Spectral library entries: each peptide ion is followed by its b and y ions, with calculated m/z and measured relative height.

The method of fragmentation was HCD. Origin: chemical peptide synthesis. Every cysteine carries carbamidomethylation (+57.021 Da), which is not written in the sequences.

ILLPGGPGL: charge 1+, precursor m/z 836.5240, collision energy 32
497.2718|999 y6, 286.1761|260 y3, 343.1976|160 y4, 610.3559|120 y7, 227.1754|110 b2, 400.2191|60 y5, 340.2595|20 b3, 551.3552|20 b6

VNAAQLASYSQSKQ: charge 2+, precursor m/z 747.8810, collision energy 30
285.1557|999 b3, 898.4265|849 y8, 214.1186|809 b2, 827.3893|609 y7, 1011.5106|589 y9, 147.0764|360 y1, 577.2940|360 y5, 362.2034|320 y3, 356.1928|300 b4, 1139.5691|300 y10
1210.6062|260 y11, 740.3574|240 y6, 275.1714|210 y2, 484.2514|200 b5, 1281.6433|190 y12, 597.3355|160 b6, 490.2620|120 y4, 668.3726|80 b7, 1220.5906|60 b12, 918.4680|30 b9
1005.5000|30 b10, 1395.6863|30 y13, 414.1983|20 y7²⁺, 755.4046|20 b8

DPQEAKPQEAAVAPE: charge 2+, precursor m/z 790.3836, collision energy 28
245.1132|999 y2, 583.2778|220 b11²⁺, 316.1503|200 y3, 1335.6539|150 b13, 547.7593|100 b10²⁺, 541.2253|80 b5, 1264.6168|60 b12, 470.1881|50 b4, 632.8120|50 b12²⁺, 1165.5483|50 b11
669.3203|30 b6, 512.2407|20 b9²⁺, 668.3306|20 b13²⁺, 341.1456|10 b3, 1094.5112|10 b10

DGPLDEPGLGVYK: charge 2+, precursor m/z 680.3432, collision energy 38
733.4243|999 y7, 270.1085|559 b3, 310.1761|539 y2, 466.2660|340 y4, 977.4938|280 y9, 147.1128|250 y1, 636.3715|130 y6, 862.4669|130 y8, 1090.5779|120 y10, 579.3501|110 y5
383.1925|100 b4, 409.2445|100 y3, 173.0557|50 b2, 594.3190|40 y11²⁺, 498.2195|30 b5, 367.2158|20 y7²⁺, 627.2620|10 b6

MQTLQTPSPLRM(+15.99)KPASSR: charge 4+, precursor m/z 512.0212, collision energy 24
595.9929|999 y16³⁺, 671.8666|500 y12²⁺, 260.1064|312 b2, 562.3103|187 y15³⁺, 722.3904|187 y13²⁺, 786.4197|187 y14²⁺, 448.2469|125 y12³⁺, 481.9294|125 y13³⁺, 524.6156|125 y14³⁺, 638.6790|125 y17³⁺
474.7558|62 y8²⁺, 517.2729|62 y5, 579.8242|62 y10²⁺

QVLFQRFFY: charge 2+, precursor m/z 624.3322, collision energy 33
1020.5302|999 y7, 907.4461|659 y6, 760.3777|360 y5, 228.1343|190 b2, 632.3191|160 y4, 182.0812|140 y1, 329.1496|80 y2, 1119.5986|70 y8, 341.2183|60 b3, 533.7953|50 b8²⁺
919.5148|30 b7, 454.2267|20 y6²⁺, 772.4464|20 b6, 1066.5833|20 b8

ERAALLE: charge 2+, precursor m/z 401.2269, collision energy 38
541.3093|999 b5, 148.0604|579 y1, 428.2252|480 b4, 654.3933|170 b6, 261.1445|90 y2, 286.1510|60 b2, 357.1881|50 b3

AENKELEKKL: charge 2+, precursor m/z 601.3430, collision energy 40
260.1969|999 y2, 201.0870|849 b2, 572.2675|529 b5, 388.2918|360 y3, 685.3515|230 b6, 759.4611|230 y6, 315.1299|200 b3, 630.4185|190 y5, 443.2249|180 b4, 501.3031|170 y8²⁺
1001.5990|160 y8, 517.3344|150 y4, 814.3941|90 b7, 132.1019|70 y1

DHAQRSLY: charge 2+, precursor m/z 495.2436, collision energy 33
737.3940|999 y6, 253.0931|689 b2, 666.3569|300 y5, 182.0812|280 y1, 437.7301|280 y7²⁺, 348.1646|160 b6²⁺, 404.7067|140 b7²⁺, 324.1302|120 b3, 538.2984|80 y4, 808.4060|70 b7
695.3220|60 b6, 304.6486|30 b5²⁺, 608.2899|30 b5

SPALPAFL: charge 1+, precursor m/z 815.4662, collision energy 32
256.1292|999 b3, 447.2602|819 y4, 279.1703|420 y2, 369.2133|270 b4, 185.0921|120 b2, 560.3442|70 y5, 537.3031|60 b6, 350.2074|50 y3, 684.3715|40 b7, 466.2660|20 b5

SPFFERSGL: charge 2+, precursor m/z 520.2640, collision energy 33
708.3675|999 y6, 855.4359|979 y7, 561.2991|350 y5, 476.7480|320 y8²⁺, 185.0921|260 b2, 332.1605|90 b3, 432.2565|90 y4, 952.4887|50 y8, 132.1019|20 y1, 428.2216|20 y7²⁺
189.1234|10 y2, 479.2289|10 b4, 764.3726|10 b6, 908.4261|10 b8

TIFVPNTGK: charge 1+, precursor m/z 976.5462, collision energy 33
516.2776|999 y5, 362.2074|300 b3, 215.1390|250 b2, 305.1819|130 y3, 615.3461|80 y6, 419.2249|50 y4, 762.4145|50 y7, 461.2758|30 b4, 204.1343|20 y2

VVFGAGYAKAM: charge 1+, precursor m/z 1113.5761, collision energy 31
964.5251|999 b10, 349.1904|649 y3, 694.3559|460 b7, 915.4393|460 y9, 531.2925|420 b6, 765.3930|330 b8, 640.3123|310 y6, 768.3709|280 y8, 199.1441|230 b2, 474.2711|220 b5
893.4880|210 b9, 711.3494|200 y7, 583.2908|160 y5